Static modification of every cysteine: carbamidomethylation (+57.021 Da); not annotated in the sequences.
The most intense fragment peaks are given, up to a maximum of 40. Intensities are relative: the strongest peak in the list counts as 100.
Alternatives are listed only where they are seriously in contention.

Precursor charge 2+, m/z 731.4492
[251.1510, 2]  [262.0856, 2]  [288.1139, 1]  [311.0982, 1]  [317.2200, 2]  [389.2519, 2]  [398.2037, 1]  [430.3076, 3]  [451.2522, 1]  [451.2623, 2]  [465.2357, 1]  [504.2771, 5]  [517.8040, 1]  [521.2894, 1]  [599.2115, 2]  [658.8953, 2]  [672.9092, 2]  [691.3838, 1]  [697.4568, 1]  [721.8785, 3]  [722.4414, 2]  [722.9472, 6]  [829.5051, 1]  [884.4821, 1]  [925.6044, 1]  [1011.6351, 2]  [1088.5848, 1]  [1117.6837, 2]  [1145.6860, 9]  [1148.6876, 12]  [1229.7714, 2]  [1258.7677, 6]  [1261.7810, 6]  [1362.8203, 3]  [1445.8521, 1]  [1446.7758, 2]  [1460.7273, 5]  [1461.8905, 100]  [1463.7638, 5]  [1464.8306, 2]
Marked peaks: 317.2200 = y3 +IGK; 430.3076 = y4 +I; 697.4568 = y7 +PGI; 1011.6351 = y10 +SAR; 1148.6876 = y11 +H; 1261.7810 = y12 +I; 1362.8203 = y13 +T; 451.2623 = b4; 1145.6860 = b11; 1258.7677 = b12 +I; 672.9092 = y13-18^2; 451.2522 = b9-18^2; 1117.6837 = a11; 722.4414 = precursor-18^2; 722.9472 = precursor-17^2; 1461.8905 = precursor
Best candidate: VTIHSARPGIIIGK
How sure: confident, 99%
Mods: none
Precursor mass error: +0.8 ppm
Share of listed intensity explained: 77%
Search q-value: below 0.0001
Protein match: Small ribosomal subunit protein uS3 (rpsC, Q57CR4)
Residues: 66-79
Organism: Brucella abortus
Order not shown by the fragments: S5-R7, P8-I10, G13-K14

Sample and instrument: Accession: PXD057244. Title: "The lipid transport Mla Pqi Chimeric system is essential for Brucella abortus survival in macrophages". Derived from Brucella abortus. Conditions of this sample: material: cell lysate; extract: Strep-tag affinity pull-down of MpcA (MagStrep XT beads). Protein digestion was performed with trypsin. Spectrometer: timsTOF Pro.